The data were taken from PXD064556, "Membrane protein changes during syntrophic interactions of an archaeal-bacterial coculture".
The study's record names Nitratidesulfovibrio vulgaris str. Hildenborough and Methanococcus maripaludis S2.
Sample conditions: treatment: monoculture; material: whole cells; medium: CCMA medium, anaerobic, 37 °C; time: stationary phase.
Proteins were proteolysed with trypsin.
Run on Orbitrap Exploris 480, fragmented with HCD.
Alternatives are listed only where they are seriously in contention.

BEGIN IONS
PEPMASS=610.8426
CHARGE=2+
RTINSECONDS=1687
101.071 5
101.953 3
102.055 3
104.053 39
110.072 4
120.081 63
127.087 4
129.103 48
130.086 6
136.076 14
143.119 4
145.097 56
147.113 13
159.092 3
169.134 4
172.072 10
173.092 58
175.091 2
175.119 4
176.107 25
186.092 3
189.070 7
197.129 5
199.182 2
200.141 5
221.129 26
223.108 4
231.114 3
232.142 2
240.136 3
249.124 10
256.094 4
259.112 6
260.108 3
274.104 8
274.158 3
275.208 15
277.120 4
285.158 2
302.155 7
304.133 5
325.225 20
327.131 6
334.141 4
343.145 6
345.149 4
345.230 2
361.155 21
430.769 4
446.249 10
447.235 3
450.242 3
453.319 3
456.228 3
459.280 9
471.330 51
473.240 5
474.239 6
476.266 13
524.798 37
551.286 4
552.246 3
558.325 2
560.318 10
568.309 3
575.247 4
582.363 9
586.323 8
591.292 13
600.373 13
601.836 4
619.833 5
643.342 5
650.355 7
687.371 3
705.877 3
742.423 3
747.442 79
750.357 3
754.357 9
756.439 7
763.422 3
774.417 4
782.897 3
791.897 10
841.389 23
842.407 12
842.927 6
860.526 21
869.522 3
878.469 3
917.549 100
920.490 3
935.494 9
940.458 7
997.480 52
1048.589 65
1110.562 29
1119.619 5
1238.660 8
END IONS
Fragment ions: y_1 at 147.113, y_2 at 275.208, y_4 at 471.330, y_5 at 600.373, y_6 at 747.442, y_7 at 860.526, y_7^2 at 430.769, y_8 at 917.549, y_8^2 at 459.280, y_9 at 1048.589, y_9^2 at 524.798, y_10 at 1119.619, y_10^2 at 560.318, b_2 at 173.092, b_3 at 304.133, b_4 at 361.155, b_5 at 474.239, b_7 at 750.357, y_1-H2O at 129.103, y_1-NH3 at 130.086, y_4-H2O at 453.319, y_5-H2O at 582.363, b_4-H2O at 343.145, b_5-H2O at 456.228, a_2 at 145.097, precursor-H2O^2 at 601.836, int. PV-CO at 169.134, int. MG at 189.070, int. PV at 197.129, int. FE-CO at 249.124, int. AMG at 260.108, int. FE at 277.120, int. MGI at 302.155, int. PVK at 325.225, int. FEPV at 473.240, Imm-E at 102.055, Imm-M at 104.053, Imm-F at 120.081
Candidate: TAMGIFEPVKK, probability 99%
Mass error: +5.9 ppm
Bonds covered: 9 of 10
Protein match: Translation initiation factor 5A (eif5a, Q6LYN8)
Organism: Methanococcus maripaludis
Measured neutral mass: 1219.671 Da